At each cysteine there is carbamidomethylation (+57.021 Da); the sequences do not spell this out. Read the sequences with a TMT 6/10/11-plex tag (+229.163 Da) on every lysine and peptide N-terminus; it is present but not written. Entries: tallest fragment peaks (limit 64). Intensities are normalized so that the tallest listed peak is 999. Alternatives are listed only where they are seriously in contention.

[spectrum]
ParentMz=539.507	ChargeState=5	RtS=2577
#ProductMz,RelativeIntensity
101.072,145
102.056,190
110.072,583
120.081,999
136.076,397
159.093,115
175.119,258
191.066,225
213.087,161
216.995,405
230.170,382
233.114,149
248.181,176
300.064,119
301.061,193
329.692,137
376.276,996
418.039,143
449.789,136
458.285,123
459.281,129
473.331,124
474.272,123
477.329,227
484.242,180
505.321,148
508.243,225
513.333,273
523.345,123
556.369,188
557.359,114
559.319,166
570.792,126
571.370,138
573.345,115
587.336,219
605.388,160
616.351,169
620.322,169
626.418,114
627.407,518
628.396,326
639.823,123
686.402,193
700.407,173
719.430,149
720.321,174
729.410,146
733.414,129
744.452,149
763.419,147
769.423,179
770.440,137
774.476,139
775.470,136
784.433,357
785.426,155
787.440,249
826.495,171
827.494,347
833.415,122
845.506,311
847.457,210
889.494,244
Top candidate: TQQAAQANITLQEQIEAIHK, probability 0.90
PTMs: only the fixed ones | Elemental formula: C111[13C]8H199N31[15N]2O37 | Calculated monoisotopic mass: 2692.4914 Da | Share of listed intensity explained: 25% | Backbone bonds with an ion: 8 of 19 | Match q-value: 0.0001 | Precursor neutral mass: 2692.499 Da
Peak identities:
mz,ion
376.276,y1
513.333,y2
626.418,y3
826.495,y5
719.430,y10++
459.281,b2
587.336,b3
729.410,b5
101.072,Q immonium
102.056,E immonium
110.072,H immonium
230.170,intact tag

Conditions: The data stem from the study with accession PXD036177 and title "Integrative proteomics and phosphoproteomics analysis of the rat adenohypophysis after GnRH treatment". Organism: Rattus norvegicus. Digest: trypsin. MS/MS on Q Exactive HF, fragmentation by HCD.